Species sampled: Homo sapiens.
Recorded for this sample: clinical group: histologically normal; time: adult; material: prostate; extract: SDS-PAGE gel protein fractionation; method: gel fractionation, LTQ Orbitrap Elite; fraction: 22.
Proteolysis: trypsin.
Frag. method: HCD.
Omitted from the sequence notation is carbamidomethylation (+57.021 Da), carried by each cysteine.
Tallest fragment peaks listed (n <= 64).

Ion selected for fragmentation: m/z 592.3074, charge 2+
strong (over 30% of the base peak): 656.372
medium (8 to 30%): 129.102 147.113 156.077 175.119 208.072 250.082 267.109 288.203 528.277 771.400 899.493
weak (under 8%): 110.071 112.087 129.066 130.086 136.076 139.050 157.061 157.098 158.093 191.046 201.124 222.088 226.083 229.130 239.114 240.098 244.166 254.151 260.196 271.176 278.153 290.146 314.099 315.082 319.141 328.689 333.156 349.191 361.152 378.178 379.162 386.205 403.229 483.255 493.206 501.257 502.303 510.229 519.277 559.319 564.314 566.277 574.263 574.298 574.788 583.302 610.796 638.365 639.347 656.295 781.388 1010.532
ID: (+42.01)-NQKDPGVLDR (near certain)
Modifications: acetylation on the N-terminus
Formula: C49H82N16O18
Theoretical neutral mass: 1182.5993 Da
Backbone bonds with an ion: 9 of 9
Protein match: Protein S100-A11 (S100A11, P31949)
Neutral mass: 1182.600 Da
Residues the ladder does not order: none
Ion assignments:
656.372	y6
899.493	y8
771.400	y7
175.119	y1
129.102	internal GV-CO
267.109	b2-H2O
583.302	precursor-H2O++
510.229	b4-H2O
403.229	y3
328.689	y6++
559.319	y5
158.093	y1-NH3
290.146	y2
639.347	y6-NH3
254.151	internal PGV
386.205	y7++
638.365	y6-H2O
129.066	a1
112.087	immonium R-NH3
157.098	internal GV
781.388	b7
502.303	y4
157.061	b1
1010.532	y9-NH3